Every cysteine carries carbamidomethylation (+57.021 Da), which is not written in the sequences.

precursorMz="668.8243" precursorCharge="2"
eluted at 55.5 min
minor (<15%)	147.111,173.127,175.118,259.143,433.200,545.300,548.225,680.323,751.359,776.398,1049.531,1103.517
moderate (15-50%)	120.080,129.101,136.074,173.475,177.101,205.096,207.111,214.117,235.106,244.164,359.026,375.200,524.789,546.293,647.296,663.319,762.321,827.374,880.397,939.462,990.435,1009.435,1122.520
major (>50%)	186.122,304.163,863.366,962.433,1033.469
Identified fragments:
ion	m/z
y1+ +R	175.12
y3+ +EE	433.20
y4+ +D	548.23
y5+ +V	647.30
y6+ +D	762.32
y7+ +T	863.37
y8+ +V	962.43
b2+ +GF	205.10
b3+ +V	304.16
b4+ +A	375.20
b10+	1033.47
a2+	177.10
imm(F)	120.08
Assignment: GFVAVTDVDEER
Confidence in the match: 99%
Other possibilities: n/a
Intensity explained: 44%
Backbone bonds with an ion: 10 of 11
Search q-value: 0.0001
Likely interfering peptide: NVLEEASGYEPK (2+), giving y1+ 147.11, b2+ 214.12, y2+ 244.16, y6+ 680.32, y7+ 751.36, y8+ 880.40, y9+ 1009.44, y10+ 1122.52

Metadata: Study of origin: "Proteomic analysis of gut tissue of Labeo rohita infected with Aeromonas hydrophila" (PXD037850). The specimen is from Labeo rohita. Experimental condition: material: intestine tissue; treatment: vehicle (PBS injection); time: 48 hours post infection. Digestion: trypsin. Precursors were fragmented using HCD; instrument: Orbitrap Fusion.